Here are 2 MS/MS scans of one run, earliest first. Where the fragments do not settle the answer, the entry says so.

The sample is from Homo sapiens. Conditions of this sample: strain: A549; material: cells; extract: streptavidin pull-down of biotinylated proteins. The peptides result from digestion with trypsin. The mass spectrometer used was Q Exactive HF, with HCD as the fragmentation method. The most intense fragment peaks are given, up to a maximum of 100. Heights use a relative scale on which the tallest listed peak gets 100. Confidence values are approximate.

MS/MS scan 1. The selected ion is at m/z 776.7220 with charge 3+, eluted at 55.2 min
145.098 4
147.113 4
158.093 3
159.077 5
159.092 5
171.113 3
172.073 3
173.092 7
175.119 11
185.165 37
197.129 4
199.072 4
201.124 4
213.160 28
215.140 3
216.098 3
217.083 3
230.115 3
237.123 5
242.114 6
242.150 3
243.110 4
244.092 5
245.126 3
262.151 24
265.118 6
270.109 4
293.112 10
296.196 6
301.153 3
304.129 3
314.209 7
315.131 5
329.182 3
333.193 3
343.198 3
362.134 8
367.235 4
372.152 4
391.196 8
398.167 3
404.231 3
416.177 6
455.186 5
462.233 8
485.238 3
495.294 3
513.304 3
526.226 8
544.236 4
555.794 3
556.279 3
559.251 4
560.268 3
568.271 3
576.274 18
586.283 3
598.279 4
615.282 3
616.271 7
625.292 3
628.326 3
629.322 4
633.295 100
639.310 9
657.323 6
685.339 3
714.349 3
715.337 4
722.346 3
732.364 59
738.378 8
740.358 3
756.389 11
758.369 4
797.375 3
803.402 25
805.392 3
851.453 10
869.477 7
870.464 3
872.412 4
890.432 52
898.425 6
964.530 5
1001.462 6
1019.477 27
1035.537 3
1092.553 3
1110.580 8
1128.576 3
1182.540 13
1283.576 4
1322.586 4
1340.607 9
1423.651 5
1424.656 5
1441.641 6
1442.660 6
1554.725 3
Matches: no reliable match

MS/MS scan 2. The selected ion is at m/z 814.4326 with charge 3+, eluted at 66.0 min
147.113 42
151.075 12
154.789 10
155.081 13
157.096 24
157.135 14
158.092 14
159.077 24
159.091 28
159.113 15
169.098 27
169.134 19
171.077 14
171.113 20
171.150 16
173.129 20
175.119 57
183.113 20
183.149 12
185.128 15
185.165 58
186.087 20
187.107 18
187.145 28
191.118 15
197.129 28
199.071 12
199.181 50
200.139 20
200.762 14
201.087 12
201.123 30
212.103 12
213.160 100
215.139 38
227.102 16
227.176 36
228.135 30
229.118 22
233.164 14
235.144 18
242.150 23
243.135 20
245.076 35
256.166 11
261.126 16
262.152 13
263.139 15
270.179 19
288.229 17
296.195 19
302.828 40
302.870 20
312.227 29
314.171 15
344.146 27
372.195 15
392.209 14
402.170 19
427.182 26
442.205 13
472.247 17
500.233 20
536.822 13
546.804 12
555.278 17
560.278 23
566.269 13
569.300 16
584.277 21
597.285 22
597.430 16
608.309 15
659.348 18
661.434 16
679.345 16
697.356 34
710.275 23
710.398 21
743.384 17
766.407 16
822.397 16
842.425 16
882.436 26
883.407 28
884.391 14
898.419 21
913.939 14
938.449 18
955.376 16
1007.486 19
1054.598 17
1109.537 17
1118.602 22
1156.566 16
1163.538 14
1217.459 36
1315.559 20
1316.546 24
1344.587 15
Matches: unidentified